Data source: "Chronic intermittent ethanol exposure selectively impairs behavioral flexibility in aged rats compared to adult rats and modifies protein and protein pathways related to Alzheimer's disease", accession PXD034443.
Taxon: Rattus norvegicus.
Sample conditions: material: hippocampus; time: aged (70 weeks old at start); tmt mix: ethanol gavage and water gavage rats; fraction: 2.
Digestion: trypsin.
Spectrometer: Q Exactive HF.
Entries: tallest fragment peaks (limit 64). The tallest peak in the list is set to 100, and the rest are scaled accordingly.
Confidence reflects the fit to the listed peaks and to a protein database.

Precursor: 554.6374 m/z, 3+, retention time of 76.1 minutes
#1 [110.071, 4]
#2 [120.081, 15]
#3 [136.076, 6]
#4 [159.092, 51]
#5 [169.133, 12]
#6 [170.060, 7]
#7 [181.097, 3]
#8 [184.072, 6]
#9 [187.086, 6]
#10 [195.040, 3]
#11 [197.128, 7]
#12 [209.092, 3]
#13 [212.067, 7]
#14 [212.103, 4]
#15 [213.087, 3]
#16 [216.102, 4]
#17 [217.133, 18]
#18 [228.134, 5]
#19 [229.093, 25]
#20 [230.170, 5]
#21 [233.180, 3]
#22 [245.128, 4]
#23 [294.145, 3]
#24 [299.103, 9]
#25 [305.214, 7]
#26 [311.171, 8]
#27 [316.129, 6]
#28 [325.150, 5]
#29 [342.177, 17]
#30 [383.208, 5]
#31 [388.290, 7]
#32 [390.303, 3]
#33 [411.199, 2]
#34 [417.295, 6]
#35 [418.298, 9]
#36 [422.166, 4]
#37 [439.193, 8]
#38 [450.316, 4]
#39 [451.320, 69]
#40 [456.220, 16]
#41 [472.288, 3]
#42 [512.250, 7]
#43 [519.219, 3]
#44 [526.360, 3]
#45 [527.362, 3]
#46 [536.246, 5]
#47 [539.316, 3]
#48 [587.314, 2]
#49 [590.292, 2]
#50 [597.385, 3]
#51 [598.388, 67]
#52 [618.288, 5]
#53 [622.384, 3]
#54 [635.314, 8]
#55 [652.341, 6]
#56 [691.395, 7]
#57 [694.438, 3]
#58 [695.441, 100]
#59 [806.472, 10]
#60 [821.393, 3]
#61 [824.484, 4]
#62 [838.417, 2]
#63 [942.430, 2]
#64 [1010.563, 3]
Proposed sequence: NNLNPVWEPFK[TMTpro], probability 0.99
Modifications: a TMTpro tag on K11; Molecular formula: C72[13C]7H117N17[15N]2O20; Theoretical neutral mass: 1660.8898 Da; Precursor error: +0.4 ppm; Bond coverage: 8 of 10; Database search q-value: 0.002; Species: Rattus norvegicus; Observed mass: 1660.890 Da; Residues whose order the peaks leave open: P5-V6
Peaks accounted for: 451.320 [y1], 598.388 [y2], 695.441 [y3], 824.484 [y4], 1010.563 [y5], 229.093 [b2], 342.177 [b3], 456.220 [b4], 652.341 [b6], 838.417 [b7], 806.472 [y4-H2O], 212.067 [b2-NH3], 325.150 [b3-NH3], 439.193 [b4-NH3], 536.246 [b5-NH3], 635.314 [b6-NH3], 821.393 [b7-NH3], 169.133 [PV-CO internal], 197.128 [PV internal], 212.103 [NP internal], 217.133 [PF-CO internal], 228.134 [NL internal], 245.128 [PF internal], 311.171 [NPV internal], 316.129 [WE internal], 383.208 [PVW internal], 512.250 [PVWE internal], 120.081 [imm F], 159.092 [imm W], 305.214 [tag ion]